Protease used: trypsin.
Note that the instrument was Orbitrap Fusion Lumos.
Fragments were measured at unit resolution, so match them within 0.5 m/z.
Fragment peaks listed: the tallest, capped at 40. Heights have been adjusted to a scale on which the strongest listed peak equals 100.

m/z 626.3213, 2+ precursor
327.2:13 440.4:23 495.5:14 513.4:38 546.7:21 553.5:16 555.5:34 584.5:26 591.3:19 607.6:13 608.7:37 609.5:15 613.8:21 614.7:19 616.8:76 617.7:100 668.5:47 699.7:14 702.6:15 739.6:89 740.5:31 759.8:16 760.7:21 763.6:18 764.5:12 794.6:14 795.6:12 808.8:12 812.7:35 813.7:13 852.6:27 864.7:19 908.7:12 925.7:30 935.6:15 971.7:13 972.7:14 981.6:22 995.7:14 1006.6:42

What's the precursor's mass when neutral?
From (m/z − 1.00728) × 2 we get 1250.628 Da.

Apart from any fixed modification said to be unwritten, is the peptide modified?
None.

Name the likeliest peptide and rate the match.
- AAQEIADIINGH, probability 99%

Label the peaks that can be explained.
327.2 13 y3
440.4 23 y4
495.5 14 b5-H2O
513.4 38 b5
546.7 21 ?
553.5 16 y5
555.5 34 y10++
584.5 26 b6
591.3 19 ?
607.6 13 ?
608.7 37 ?
609.5 15 ?
613.8 21 ?
614.7 19 ?
616.8 76 ?
617.7 100 precursor-H2O++
668.5 47 y6
699.7 14 ?
702.6 15 ?
739.6 89 y7
740.5 31 y7 isotope
759.8 16 ?
760.7 21 ?
763.6 18 ?
764.5 12 ?
794.6 14 b8-H2O
795.6 12 ?
808.8 12 ?
812.7 35 b8
813.7 13 b8 isotope
852.6 27 y8
864.7 19 ?
908.7 12 b9-NH3
925.7 30 b9
935.6 15 ?
971.7 13 ?
972.7 14 ?
981.6 22 y9
995.7 14 ?
1006.6 42 ?

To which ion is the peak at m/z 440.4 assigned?
m/z 440.4 represents y4, namely the last 4 residues (INGH), charge 1+.

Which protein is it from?
Uncharacterized protein (SELMODRAFT_428388, D8T2M9), residues 260 to 271.

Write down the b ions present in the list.
b5, b6, b8 and b9.

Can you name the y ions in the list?
y3, y4, y5, y6, y7, y8, y9 and y10.